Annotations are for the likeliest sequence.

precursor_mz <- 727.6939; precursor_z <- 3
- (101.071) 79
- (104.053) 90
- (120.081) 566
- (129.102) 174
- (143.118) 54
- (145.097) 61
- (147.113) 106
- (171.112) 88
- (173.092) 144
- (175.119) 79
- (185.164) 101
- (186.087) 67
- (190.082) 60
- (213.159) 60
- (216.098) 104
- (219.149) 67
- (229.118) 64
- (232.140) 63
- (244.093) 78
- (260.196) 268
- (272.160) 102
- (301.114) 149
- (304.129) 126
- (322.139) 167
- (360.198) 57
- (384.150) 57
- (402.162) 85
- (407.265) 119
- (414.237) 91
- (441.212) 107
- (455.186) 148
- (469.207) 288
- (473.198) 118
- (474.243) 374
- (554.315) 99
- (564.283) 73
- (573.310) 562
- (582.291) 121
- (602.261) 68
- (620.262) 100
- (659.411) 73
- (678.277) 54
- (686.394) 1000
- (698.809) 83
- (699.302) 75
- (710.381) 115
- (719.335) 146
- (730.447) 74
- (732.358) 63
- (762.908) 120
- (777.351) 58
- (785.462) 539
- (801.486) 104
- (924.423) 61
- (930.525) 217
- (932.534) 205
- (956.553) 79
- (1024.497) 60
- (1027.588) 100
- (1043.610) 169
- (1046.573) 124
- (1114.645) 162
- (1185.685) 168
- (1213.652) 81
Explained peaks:
- immonium Q, 101.07
- immonium F, 120.08
- TA-CO internal, 145.10
- TA internal, 173.09
- y_1, 175.12
- VL-CO internal, 185.16
- GQ internal, 186.09
- VL internal, 213.16
- NT internal, 216.10
- y_2, 232.14
- b_3, 301.11
- y_3, 360.20
- b_4-H2O, 384.15
- b_4, 402.16
- b_5-H2O, 455.19
- b_5, 473.20
- y_4, 474.24
- y_5, 573.31
- b_6-H2O, 602.26
- b_6, 620.26
- y_6, 686.39
- b_7, 719.34
- y_7, 785.46
- y_8, 932.53
- y_9, 1046.57
ID: N[+0.9840]GQTAFVNSNTNFVLVNQGR
Match probability: 98%
Modifications: deamidation on N1
Elemental formula: C93H145N29O32
Theoretical neutral mass: 2180.0610 Da
Precursor mass error: -0.5 ppm
Backbone bonds with an ion: 14 of 19
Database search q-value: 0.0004
Observed mass: 2180.060 Da

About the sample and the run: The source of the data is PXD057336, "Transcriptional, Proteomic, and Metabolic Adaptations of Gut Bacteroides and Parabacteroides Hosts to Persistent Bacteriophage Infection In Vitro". Proteins were subjected to digestion with trypsin. The peptide ions were fragmented by HCD; the mass spectrometer was Orbitrap Exploris 480.